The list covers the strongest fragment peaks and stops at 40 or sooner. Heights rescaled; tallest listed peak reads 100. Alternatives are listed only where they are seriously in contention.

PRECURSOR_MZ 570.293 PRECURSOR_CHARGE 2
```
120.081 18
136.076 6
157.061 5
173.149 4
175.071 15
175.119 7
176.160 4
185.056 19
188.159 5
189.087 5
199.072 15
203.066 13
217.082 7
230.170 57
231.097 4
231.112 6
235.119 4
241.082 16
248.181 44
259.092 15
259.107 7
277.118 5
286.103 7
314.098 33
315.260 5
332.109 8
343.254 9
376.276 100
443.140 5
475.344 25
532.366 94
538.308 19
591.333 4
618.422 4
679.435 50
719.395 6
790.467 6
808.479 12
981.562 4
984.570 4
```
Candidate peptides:
  DSEEFGVK(+229.16) - 0.99
Formula: C47[13C]4H79N10[15N]O18; Theoretical neutral mass: 1138.5709 Da; Share of listed intensity explained: 78%; Backbone bonds with an ion: 6 of 7; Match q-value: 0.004; Source protein: Tight junction protein ZO-3 (TJP3, O95049); Protein positions: 202-209; Protein's organism: Homo sapiens; Measured neutral mass: 1138.571 Da
Marked peaks:
- 120.081: imm. F
- 175.071: a2
- 185.056: b2-H2O
- 189.087: int SE-CO
- 199.072: int SE-H2O
- 203.066: b2
- 217.082: int SE
- 230.170: intact tag
- 231.097: int EE-CO
- 241.082: int EE-H2O
- 259.092: int EE
- 259.107: int EF-H2O
- 277.118: int EF
- 314.098: b3-H2O
- 332.109: b3
- 376.276: y1
- 443.140: b4-H2O
- 475.344: y2
- 532.366: y3
- 679.435: y4
- 790.467: y5-H2O
- 808.479: y5

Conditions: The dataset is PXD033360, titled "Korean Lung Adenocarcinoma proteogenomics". Sample: Homo sapiens. Proteins were proteolysed with trypsin. Spectra were acquired by HCD fragmentation; the instrument was Q Exactive.